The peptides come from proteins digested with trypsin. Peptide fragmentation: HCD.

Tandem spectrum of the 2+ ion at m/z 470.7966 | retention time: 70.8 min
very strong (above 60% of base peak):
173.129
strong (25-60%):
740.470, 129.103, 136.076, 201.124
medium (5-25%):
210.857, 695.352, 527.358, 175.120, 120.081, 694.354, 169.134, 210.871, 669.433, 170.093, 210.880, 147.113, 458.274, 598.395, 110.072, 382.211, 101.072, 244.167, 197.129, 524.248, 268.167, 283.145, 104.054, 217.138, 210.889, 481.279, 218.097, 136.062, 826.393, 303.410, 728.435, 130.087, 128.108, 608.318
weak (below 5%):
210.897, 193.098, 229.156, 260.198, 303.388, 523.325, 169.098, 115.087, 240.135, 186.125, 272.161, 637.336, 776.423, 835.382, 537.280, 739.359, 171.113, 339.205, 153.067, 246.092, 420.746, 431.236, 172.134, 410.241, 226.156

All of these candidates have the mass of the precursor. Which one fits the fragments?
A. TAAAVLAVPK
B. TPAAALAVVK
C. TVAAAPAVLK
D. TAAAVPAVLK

Select C (TVAAAPAVLK). Compare the matched b and y ions: 3 for A, 1 for B, 8 for C and 3 for D.

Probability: 99%
Fragment assignments: 129.10 y1-18, 130.09 y1-17, 147.11 y1, 173.13 a2, 201.12 b2, 240.14 int. AAP, 244.17 a3, 260.20 y2, 268.17 int. PAV, 272.16 b3, 339.21 int. APAV, 527.36 y5, 598.40 y6, 669.43 y7, 740.47 y8